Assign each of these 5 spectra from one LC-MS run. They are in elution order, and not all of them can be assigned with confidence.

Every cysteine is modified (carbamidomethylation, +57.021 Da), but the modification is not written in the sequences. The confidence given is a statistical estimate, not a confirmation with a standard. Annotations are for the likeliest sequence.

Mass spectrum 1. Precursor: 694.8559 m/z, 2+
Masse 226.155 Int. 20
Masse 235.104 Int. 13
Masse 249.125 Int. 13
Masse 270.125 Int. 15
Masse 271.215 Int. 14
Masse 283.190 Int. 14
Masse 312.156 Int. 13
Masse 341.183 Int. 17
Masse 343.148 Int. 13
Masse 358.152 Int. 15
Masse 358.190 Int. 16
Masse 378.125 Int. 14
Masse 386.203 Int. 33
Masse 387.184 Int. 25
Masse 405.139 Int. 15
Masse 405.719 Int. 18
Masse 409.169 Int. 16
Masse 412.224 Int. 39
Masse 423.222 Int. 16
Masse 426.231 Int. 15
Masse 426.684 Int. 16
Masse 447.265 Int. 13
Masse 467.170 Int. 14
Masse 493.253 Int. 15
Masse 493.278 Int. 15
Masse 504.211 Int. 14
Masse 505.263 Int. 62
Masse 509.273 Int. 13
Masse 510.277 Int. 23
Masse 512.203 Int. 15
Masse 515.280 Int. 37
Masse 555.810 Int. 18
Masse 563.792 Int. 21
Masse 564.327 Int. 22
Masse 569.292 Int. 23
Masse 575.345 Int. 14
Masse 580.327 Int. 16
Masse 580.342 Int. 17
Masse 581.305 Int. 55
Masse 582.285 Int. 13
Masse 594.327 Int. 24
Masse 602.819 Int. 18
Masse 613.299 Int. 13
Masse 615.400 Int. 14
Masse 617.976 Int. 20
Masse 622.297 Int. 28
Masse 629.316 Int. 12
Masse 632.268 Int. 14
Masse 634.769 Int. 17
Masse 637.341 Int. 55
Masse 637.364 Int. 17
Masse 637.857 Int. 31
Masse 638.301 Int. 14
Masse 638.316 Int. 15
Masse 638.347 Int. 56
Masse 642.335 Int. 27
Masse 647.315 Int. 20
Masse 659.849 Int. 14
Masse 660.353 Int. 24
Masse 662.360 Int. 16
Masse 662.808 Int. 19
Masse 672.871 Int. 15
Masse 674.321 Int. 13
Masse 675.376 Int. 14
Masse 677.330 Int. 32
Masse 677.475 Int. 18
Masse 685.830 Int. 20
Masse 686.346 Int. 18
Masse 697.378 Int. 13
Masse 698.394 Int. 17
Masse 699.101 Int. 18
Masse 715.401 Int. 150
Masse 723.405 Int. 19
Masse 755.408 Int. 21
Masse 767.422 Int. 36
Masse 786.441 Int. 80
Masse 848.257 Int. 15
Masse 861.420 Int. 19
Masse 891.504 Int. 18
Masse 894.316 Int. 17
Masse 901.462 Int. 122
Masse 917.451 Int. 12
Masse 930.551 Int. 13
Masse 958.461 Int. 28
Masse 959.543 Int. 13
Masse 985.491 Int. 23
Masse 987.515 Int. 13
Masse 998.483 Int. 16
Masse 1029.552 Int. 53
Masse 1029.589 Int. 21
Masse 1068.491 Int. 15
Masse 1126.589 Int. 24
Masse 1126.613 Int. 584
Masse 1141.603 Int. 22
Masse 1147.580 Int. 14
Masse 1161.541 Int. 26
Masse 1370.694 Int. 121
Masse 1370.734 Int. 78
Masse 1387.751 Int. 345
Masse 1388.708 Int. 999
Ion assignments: 1388.708 parent | 1126.613 y(10) | 715.401 y(6) | 901.462 y(8) | 786.441 y(7) | 505.263 y(4) | 637.341 y(11)^2 | 1029.552 y(9) | 515.280 y(9)^2 | 386.203 y(3)-H2O | 387.184 y(3)-NH3 | 985.491 b(9) | 569.292 internal PITQE | 686.346 parent-NH3^2 | 341.183 internal PKD | 493.253 b(9)^2 | 235.104 a(2) | 674.321 b(6) | 613.299 b(11)-NH3^2 | 509.273 internal PKDAP | 697.378 y(6)-H2O
Top hit: DFPKDAPITQEK, very high
PTMs: none

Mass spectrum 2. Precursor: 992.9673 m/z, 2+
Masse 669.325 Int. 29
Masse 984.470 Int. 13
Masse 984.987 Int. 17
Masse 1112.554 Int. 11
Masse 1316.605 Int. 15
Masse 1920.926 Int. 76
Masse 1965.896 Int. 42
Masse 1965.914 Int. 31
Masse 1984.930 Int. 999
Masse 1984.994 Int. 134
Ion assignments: 1984.930 parent | 669.325 y(5) | 1316.605 b(12) | 984.470 parent-NH3^2 | 1112.554 b(10)
Top hit: AVNHGTYQQIGM[+15.9949]PFYDK, low

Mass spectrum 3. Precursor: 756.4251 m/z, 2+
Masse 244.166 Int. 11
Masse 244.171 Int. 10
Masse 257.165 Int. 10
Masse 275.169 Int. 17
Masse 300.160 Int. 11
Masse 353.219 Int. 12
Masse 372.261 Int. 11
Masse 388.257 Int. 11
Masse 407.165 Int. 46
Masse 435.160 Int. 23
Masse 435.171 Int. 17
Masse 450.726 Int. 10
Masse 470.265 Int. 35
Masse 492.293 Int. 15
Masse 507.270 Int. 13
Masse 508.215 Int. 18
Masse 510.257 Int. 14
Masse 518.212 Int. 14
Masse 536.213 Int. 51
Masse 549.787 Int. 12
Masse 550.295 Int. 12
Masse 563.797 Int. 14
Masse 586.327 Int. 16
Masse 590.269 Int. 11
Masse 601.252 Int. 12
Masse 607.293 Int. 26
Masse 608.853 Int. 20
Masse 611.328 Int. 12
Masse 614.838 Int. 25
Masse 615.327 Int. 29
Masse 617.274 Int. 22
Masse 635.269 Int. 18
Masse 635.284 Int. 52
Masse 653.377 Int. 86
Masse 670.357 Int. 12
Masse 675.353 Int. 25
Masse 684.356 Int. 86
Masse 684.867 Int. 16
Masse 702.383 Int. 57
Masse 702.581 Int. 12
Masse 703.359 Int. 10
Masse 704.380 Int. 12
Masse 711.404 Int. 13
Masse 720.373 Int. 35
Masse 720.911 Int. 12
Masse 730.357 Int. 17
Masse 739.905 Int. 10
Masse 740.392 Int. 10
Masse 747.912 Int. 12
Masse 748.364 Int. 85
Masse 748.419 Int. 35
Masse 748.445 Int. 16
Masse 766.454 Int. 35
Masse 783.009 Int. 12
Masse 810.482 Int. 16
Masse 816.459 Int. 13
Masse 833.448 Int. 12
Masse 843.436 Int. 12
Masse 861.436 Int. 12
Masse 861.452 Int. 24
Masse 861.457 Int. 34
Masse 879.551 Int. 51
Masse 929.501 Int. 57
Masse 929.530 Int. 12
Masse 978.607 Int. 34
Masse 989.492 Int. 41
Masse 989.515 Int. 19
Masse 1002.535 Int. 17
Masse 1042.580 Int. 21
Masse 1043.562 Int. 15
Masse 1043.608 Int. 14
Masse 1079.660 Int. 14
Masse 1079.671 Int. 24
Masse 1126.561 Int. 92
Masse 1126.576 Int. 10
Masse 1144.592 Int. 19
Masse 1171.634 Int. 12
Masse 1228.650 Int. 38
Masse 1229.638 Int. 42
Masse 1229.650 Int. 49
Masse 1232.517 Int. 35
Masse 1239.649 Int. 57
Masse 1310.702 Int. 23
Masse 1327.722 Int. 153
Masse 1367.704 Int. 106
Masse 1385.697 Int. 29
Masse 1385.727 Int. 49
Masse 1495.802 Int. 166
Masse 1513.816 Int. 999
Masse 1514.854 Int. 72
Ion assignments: 1327.722 y(12) | 684.356 y(6)-H2O | 929.501 y(8) | 702.383 y(6) | 1229.650 y(11) 13C | 1228.650 y(11) | 470.265 b(5) | 614.838 y(11)^2 | 1310.702 y(12)-NH3 | 1042.580 y(9) | 586.327 y(10)^2 | 810.482 b(8) | 720.911 y(13)^2 | 1171.634 y(10) | 747.912 parent-NH3^2 | 244.166 y(2) | 372.261 y(3)
Top hit: ALVGELNINESKPK, very high
PTMs: none

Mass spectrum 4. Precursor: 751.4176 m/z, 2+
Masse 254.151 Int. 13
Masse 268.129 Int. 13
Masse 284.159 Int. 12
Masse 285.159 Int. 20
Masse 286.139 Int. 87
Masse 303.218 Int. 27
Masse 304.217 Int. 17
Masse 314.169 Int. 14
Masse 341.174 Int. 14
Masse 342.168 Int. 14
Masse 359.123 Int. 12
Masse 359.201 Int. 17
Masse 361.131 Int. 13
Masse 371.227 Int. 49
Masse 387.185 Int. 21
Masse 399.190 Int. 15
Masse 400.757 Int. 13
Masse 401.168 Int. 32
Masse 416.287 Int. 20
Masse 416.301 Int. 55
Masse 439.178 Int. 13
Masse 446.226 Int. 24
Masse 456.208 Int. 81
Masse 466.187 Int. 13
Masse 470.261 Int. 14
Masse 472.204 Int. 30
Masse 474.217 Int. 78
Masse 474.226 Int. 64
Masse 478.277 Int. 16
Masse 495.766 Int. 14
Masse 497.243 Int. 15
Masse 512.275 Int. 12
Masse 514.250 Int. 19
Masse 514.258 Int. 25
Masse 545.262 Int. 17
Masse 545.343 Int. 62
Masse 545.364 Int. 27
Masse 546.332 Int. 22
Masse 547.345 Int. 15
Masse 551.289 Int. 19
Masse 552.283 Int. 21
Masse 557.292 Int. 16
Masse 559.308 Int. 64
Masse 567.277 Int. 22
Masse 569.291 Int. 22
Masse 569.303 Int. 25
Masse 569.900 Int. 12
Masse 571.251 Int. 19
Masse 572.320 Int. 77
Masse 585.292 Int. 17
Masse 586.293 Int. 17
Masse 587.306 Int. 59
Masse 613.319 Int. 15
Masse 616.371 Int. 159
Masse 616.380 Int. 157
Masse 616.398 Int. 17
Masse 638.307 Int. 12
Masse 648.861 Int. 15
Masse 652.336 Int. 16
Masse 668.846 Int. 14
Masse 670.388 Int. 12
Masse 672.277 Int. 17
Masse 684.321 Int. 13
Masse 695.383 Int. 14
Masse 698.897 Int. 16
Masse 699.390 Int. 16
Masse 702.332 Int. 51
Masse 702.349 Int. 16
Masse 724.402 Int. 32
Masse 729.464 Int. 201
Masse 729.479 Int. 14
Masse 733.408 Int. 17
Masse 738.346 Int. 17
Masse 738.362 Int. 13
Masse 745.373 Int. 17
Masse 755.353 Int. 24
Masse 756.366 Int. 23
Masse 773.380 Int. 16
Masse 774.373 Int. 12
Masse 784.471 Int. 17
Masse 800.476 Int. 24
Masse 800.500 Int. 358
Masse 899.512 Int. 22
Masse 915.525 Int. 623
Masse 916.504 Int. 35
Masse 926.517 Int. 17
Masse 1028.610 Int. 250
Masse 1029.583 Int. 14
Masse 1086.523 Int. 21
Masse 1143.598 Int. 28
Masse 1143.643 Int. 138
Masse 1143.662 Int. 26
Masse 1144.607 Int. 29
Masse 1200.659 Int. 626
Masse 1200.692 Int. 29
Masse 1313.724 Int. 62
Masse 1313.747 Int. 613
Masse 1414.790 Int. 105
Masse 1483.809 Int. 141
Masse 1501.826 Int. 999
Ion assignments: 1501.826 parent | 1200.659 y(11) | 915.525 y(8) | 1313.747 y(12) | 800.500 y(7) | 1028.610 y(9) | 729.464 y(6) | 616.380 y(5) | 1143.643 y(10) | 1414.790 y(13) | 286.139 internal LGD | 456.208 b(5)-H2O | 474.217 b(5) | 572.320 y(10)^2 | 559.308 a(6) | 545.343 y(4) | 587.306 b(6) | 416.301 y(3) | 702.332 b(7) | 371.227 internal ELK | 401.168 internal GDID | 303.218 y(2) | 446.226 a(5) | 755.353 b(8)-H2O | 569.291 b(6)-H2O | 1086.523 b(11) | 745.373 a(8) | 699.390 y(13)-NH3^2 | 773.380 b(8) | 698.897 y(13)-H2O^2 | 648.861 y(12)-NH3^2 | 684.321 b(7)-H2O | 400.757 y(7)^2 | 284.159 b(3)-H2O
Top hit: STLGDIDALAELKR, very high
PTMs: none

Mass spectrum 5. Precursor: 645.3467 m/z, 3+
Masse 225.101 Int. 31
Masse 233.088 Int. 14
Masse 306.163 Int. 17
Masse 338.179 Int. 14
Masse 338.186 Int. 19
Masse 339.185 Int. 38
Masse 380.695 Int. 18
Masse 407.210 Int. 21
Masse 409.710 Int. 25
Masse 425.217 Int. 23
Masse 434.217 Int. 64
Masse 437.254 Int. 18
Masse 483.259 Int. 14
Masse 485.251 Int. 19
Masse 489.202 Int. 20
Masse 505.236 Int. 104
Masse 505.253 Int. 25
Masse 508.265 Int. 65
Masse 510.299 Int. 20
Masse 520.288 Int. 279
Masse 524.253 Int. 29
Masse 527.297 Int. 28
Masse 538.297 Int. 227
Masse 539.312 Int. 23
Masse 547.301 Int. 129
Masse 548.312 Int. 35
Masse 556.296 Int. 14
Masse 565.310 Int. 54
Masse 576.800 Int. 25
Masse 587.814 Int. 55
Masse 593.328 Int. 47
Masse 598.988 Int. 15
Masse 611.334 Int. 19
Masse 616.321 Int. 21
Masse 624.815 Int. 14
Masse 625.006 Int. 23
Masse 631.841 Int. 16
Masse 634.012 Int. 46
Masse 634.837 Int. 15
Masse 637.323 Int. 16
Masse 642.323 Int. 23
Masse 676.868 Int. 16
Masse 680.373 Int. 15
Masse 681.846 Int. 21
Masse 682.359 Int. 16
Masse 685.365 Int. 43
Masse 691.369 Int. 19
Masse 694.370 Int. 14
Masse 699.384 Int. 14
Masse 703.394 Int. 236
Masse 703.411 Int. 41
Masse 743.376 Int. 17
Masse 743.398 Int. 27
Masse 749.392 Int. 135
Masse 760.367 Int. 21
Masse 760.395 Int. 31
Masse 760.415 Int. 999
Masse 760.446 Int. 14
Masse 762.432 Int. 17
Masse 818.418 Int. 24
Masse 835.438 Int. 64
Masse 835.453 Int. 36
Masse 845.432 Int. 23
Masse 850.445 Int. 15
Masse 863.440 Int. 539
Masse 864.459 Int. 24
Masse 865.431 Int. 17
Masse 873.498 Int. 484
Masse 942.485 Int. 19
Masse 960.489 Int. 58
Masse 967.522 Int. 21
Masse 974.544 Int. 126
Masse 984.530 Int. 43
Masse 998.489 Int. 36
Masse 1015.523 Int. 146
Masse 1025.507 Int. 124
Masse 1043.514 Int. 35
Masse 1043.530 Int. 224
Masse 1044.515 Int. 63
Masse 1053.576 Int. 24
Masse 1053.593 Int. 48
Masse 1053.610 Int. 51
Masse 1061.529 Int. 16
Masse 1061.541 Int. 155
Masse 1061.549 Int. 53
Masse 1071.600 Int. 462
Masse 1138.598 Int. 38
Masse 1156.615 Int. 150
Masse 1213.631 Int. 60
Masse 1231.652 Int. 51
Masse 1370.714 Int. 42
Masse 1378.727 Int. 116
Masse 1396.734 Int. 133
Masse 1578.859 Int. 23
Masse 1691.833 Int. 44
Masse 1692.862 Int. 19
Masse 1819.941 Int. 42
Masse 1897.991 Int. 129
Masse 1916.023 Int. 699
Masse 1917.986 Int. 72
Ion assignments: 760.415 y(7) | 863.440 b(8) | 873.498 y(8) | 1071.600 y(10) | 520.288 b(5)-H2O | 703.394 y(6) | 538.297 b(5) | 1043.530 b(10)-H2O | 1061.541 b(10) | 1156.615 b(11)-H2O | 749.392 b(7) | 1396.734 y(13) | 547.301 y(4) | 974.544 y(9) | 1378.727 y(13)-H2O | 434.217 y(3) | 835.438 a(8) | 1044.515 b(10)-NH3 | 1213.631 b(12)-H2O | 960.489 b(9) | 587.814 b(11)^2 | 1231.652 b(12) | 1053.593 y(10)-H2O | 593.328 y(11)^2 | 685.365 b(14)-H2O^2 | 1370.714 b(14)-NH3 | 225.101 b(2) | 527.297 y(10)-H2O^2 | 425.217 b(4) | 1578.859 y(15)-H2O | 845.432 b(8)-H2O | 967.522 parent^2 | 616.321 b(12)^2 | 407.210 b(4)-H2O | 942.485 b(9)-H2O | 437.254 y(8)^2 | 306.163 y(2) | 743.376 y(7)-NH3 | 338.179 b(3) | 694.370 b(14)^2
Top hit: SHLSIPNNPTLGGVLQMR, very high
PTMs: none

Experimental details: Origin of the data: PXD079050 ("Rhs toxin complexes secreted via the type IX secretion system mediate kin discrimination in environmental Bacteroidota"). The sample comes from Chryseobacterium nematophagum. Conditions of this sample: material: culture supernatant (secreted proteins); genotype: wild type; time: overnight culture; extract: TCA precipitation. enzyme=trypsin. The mass spectrometer used for acquisition was timsTOF HT.